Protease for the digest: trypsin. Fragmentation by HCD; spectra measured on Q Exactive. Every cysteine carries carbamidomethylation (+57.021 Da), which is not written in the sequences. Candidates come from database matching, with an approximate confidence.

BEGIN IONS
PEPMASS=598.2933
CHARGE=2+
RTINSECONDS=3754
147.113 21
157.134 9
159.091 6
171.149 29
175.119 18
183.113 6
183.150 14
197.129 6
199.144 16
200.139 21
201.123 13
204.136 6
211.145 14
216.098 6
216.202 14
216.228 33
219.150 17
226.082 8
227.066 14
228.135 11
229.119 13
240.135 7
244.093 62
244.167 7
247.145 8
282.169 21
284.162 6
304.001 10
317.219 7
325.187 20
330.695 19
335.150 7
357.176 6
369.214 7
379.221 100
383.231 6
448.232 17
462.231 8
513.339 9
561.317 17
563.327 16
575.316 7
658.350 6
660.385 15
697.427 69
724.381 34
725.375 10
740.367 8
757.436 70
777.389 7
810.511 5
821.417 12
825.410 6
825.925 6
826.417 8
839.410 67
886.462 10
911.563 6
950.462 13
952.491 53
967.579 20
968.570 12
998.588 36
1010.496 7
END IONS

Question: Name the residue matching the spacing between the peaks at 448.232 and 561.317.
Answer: The spacing comes out at 113.085. That corresponds to leucine or isoleucine (L/I), residue mass 113.084.

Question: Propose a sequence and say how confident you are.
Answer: DQIDYIICR (prob. 99%)

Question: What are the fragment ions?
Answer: 175.119 is y1; 335.150 is y2; 448.232 is y3; 561.317 is y4; 724.381 is y5; 839.410 is y6; 952.491 is y7; 244.093 is b2; 357.176 is b3; 226.082 is b2-H2O; 227.066 is b2-NH3; 216.098 is a2
Probably co-isolated: VVSTLPSPVLGK/2 at m/z 598.87, with 147.113 is y1; 199.144 is b2; 204.136 is y2; 317.219 is y3; 513.339 is y5; 697.427 is y7; 810.511 is y8; 911.563 is y9; 998.588 is y10